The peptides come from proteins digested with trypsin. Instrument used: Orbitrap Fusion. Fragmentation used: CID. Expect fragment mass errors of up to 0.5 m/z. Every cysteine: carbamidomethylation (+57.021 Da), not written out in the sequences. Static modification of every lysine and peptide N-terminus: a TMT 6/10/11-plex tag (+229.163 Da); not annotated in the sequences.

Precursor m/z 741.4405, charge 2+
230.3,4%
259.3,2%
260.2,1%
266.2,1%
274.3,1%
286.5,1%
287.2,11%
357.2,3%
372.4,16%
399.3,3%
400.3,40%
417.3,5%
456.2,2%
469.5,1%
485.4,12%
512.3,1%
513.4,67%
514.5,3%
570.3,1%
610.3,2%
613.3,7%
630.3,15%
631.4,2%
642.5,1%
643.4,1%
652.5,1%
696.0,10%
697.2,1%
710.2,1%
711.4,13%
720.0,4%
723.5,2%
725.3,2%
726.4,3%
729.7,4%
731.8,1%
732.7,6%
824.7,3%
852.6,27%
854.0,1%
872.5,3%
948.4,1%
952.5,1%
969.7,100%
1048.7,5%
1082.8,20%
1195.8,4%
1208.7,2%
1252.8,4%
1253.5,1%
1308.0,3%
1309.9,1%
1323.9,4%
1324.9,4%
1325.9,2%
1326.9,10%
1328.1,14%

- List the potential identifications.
  GLLPEIPVCVR
Confidence in the match: confident, 99%

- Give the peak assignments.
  [(259.3, "a1"), (274.3, "y2"), (287.2, "b1"), (372.4, "a2"), (400.3, "b2"), (417.3, "y3-NH3"), (485.4, "a3"), (513.4, "b3"), (514.5, "b3 isotope"), (610.3, "b4"), (613.3, "y5-NH3"), (630.3, "y5"), (631.4, "y5 isotope"), (726.4, "y6-NH3"), (824.7, "a6"), (852.6, "b6"), (872.5, "y7"), (969.7, "y8"), (1048.7, "b8"), (1082.8, "y9"), (1195.8, "y10"), (1208.7, "b9"), (1308.0, "b10")]

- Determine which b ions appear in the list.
  b1, b2, b3, b4, b6, b8, b9 and b10.

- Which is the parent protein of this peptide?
  Large ribosomal subunit protein uL15 (PAPYR_1399, A0ABQ8UV06), residues 268 to 278.